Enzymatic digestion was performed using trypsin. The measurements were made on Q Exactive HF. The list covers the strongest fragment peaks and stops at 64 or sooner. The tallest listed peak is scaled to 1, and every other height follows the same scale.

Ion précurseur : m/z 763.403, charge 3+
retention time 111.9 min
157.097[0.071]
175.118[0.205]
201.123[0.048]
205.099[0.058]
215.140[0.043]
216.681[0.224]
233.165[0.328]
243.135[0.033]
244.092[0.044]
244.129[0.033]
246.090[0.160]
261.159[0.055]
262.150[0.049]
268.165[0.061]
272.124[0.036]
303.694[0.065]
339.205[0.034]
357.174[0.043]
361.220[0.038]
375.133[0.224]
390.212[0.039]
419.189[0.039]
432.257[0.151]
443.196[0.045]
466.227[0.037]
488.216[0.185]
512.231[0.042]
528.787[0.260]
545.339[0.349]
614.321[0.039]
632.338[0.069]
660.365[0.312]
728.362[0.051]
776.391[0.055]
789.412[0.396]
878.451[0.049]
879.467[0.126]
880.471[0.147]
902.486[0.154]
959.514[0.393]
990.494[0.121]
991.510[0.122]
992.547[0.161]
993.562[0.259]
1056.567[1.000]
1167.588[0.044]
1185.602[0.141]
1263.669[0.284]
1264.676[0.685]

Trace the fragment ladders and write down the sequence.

The neutral mass calculated from the precursor m/z 763.403 and charge 3+ is 2287.187 Da.

y ions in order from the C-terminus, measured from water plus a proton (19.018):
y1 175.118: +156.100 = R
y2 262.150: +87.032 = S
y3 361.220: +99.070 = V
y4 432.257: +71.037 = A
y5 545.339: +113.082 = L/I
y6 660.365: +115.026 = D
y7 789.412: +129.047 = E
y8 902.486: +113.074 = L/I
y9 959.514: +57.028 = G
y10 1056.567: +97.053 = P
y11 1185.602: +129.035 = E
Mass difference, last y ion to MH+: 1102.59 = an unassigned stretch

The b-ion series, read from the N-terminus, with a start of 1.007 (one proton):
b2 246.090: +245.083 = maybe M + N; order not shown
b3 375.133: +129.043 = E
b4 488.216: +113.083 = L/I

Joining the ladders at b 488.216 and y 1185.602: 615.38 = an unassigned stretch

Sequence with mass gaps: <245.083>EL<615.38>EPGLEDLAVSR. Mass does not tell L from I, so L stands for either.

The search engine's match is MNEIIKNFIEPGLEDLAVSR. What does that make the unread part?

The gap of 245.083 is MN, calculated 245.083.
The gap of 615.38 is IKNFI, calculated 615.374.
Peptide mass: 2287.188 Da (calculated).

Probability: 99%
Annotation:
y1: 175.118
internal-EI-CO: 215.140
internal-FI-CO: 233.165
internal-EI: 243.135
internal-NE: 244.092
b2: 246.090
internal-FI: 261.159
y2: 262.150
internal-PGL: 268.165
internal-NEI: 357.174
y3: 361.220
b3: 375.133
internal-KNF: 390.212
y4: 432.257
b4: 488.216
internal-PGLED: 512.231
y10++: 528.787
y5: 545.339
y6: 660.365
y7: 789.412
y8: 902.486
y9: 959.514
y10: 1056.567
y11-H2O: 1167.588
y11: 1185.602